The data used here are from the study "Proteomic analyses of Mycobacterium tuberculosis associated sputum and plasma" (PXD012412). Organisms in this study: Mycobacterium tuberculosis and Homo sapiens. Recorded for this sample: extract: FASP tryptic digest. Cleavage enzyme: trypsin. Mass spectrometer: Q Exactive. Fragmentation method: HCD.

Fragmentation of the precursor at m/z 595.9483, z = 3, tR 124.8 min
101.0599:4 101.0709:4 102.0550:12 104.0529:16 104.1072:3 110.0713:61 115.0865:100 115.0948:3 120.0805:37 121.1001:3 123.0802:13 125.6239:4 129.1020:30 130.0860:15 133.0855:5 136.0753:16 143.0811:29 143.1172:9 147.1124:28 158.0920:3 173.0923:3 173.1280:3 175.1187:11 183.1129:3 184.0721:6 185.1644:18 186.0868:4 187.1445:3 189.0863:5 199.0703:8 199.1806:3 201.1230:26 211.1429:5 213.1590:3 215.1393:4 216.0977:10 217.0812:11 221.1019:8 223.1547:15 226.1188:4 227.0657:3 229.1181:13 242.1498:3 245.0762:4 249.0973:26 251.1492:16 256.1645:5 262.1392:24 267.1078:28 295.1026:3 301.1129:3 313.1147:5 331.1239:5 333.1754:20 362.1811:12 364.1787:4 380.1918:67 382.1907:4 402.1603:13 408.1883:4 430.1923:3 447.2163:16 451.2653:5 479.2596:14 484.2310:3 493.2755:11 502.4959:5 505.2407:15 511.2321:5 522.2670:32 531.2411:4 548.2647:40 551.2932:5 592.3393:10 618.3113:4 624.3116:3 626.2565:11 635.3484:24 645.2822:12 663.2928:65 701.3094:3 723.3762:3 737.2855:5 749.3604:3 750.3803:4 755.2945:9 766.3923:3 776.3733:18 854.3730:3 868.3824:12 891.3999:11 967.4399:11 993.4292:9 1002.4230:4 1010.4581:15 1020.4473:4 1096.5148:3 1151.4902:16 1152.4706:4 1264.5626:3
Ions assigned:
147.1124  y1
262.1392  y2
333.1754  y3
447.2163  y4
548.2647  y5
663.2928  y6
776.3733  y7
891.3999  y8
1020.4473  y9
1151.4902  y10
1264.5626  y11
701.3094  y12 2+
143.0811  b1
256.1645  b2
522.2670  b4
635.3484  b5
766.3923  b6
1010.4581  b8
129.1020  y1-H2O
130.0860  y1-NH3
430.1923  y4-NH3
531.2411  y5-NH3
645.2822  y6-H2O
1002.4230  y9-H2O
115.0865  a1
158.0920  int. NA-CO
186.0868  int. NA
189.0863  int. DT-CO
199.0703  int. DT-H2O
201.1230  int. DL-CO
216.0977  int. TN
217.0812  int. DT
223.1547  int. HI-CO
227.0657  int. ED-H2O
229.1181  int. DL
245.0762  int. ED
249.0973  int. EH-H2O
251.1492  int. HI
267.1078  int. EH
301.1129  int. NAD
313.1147  int. DTN-H2O
331.1239  int. DTN
362.1811  int. IEH-H2O
380.1918  int. IEH
382.1907  int. HIM
402.1603  int. DTNA
493.2755  int. IEHI
511.2321  int. EHIM
102.0550  imm(E)
104.0529  imm(M)
110.0713  imm(H)
Ranked matches:
* (carb)-VIEHIMEDLDTNADK (85%)
Mass error: -1.1 ppm
Intensity explained: 73%
Bonds covered: 14 of 14
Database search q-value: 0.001
From protein: Protein S100-A9 (S100A9, P06702)
Residues: 58-72
Measured neutral mass: 1784.823 Da
Stretches of unproven order: none